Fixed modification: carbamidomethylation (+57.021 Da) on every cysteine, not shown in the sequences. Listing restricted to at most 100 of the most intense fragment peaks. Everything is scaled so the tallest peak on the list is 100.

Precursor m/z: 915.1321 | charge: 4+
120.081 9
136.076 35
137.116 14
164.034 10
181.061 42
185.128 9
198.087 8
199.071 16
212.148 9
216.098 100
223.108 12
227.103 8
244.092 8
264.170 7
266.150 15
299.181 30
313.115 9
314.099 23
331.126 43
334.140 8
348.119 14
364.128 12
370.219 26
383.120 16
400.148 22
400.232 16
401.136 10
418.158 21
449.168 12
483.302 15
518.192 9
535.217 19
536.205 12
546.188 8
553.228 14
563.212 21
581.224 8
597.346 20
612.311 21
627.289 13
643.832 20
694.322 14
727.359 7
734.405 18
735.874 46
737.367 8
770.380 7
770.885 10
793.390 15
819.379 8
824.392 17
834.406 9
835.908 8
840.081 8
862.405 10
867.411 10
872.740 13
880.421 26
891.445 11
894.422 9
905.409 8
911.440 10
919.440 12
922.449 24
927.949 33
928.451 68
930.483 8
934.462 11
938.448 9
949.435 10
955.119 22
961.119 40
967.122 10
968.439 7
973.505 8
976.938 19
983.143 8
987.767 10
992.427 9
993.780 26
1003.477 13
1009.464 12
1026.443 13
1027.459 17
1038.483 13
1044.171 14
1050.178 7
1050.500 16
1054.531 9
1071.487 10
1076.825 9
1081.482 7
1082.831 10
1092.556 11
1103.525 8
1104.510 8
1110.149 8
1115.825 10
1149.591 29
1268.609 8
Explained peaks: none
Sequence: no reliable match

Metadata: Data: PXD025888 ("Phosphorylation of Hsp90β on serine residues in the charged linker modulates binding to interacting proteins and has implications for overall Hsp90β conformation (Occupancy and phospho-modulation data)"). The sample was taken from Homo sapiens. The measurements were made on Orbitrap Fusion.